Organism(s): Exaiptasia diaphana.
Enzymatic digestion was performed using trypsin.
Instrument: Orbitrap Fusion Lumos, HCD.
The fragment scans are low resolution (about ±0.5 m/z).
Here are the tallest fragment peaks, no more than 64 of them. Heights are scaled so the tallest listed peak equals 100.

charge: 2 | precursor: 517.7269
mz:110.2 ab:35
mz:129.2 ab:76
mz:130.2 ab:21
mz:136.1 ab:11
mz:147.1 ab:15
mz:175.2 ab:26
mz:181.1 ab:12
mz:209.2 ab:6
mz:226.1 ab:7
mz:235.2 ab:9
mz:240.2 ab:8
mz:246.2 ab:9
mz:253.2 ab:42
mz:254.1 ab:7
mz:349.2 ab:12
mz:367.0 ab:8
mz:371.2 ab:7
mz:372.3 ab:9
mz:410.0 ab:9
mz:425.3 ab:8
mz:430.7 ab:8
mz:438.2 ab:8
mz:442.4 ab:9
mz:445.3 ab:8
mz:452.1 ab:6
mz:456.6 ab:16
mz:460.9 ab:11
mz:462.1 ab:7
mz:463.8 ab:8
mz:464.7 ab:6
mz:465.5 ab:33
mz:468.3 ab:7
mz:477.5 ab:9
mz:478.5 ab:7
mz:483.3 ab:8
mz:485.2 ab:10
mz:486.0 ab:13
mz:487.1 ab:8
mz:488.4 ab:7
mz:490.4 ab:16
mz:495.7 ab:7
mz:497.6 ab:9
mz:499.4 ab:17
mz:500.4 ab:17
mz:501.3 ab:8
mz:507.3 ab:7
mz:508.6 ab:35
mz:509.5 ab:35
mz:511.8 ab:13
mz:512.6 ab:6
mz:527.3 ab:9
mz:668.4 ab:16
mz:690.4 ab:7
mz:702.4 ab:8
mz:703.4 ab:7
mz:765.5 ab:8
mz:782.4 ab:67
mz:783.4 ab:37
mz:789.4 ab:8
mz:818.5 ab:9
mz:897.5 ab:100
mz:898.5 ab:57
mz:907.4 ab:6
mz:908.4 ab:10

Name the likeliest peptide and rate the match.
HDNC(cam)YVAR [confident]

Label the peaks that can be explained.
y(1)+ = 175.2, y(2)+ = 246.2, y(5)+ = 668.4, y(6)+ = 782.4, y(7)+ = 897.5, b(2)+ = 253.2, b(4)+ = 527.3, b(5)+ = 690.4, b(6)+ = 789.4, b(7)++ = 430.7, y(6)-NH3+ = 765.5, b(2)-H2O+ = 235.2, b(3)-H2O+ = 349.2, imm(Y) = 136.1, y(6)+ iso1 = 783.4, y(7)+ iso1 = 898.5

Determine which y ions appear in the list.
y1, y2, y5, y6 and y7.